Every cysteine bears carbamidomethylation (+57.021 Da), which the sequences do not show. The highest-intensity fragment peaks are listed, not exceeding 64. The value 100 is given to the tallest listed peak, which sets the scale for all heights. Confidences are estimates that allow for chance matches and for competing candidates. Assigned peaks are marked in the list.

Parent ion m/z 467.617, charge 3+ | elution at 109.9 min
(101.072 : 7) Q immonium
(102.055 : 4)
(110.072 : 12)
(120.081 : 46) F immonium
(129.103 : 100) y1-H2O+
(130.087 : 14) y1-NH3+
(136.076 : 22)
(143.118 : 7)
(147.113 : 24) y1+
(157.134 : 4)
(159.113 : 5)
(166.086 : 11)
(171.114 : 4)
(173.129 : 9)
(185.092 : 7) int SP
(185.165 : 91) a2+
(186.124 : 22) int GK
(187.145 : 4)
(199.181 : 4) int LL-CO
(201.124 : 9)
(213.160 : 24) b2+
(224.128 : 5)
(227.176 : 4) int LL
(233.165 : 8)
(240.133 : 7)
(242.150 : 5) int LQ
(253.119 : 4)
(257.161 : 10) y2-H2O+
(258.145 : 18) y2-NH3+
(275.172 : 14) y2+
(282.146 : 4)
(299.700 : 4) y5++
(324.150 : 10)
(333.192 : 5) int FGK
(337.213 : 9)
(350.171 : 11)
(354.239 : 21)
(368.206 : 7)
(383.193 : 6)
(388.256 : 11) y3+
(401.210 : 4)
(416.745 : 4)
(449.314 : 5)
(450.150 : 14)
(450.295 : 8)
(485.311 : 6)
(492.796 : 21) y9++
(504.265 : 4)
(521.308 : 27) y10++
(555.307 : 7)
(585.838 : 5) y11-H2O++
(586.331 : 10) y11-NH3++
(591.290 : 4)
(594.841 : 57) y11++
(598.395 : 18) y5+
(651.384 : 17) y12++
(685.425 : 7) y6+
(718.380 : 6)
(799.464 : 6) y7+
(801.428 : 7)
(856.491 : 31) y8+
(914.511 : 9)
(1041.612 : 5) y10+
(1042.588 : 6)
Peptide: VLFGKGNSPLLQK
Match confidence: near certain, 99%
Mods: none; Elemental formula: C65H109N17O17; Monoisotopic mass: 1399.8187 Da; Share of listed intensity explained: 70%; Protein's organism: Homo sapiens; Observed mass: 1399.829 Da

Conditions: The sample analysed here came from Homo sapiens. Sample details: material: glioblastoma cell line cells. The peptide ions were fragmented by HCD.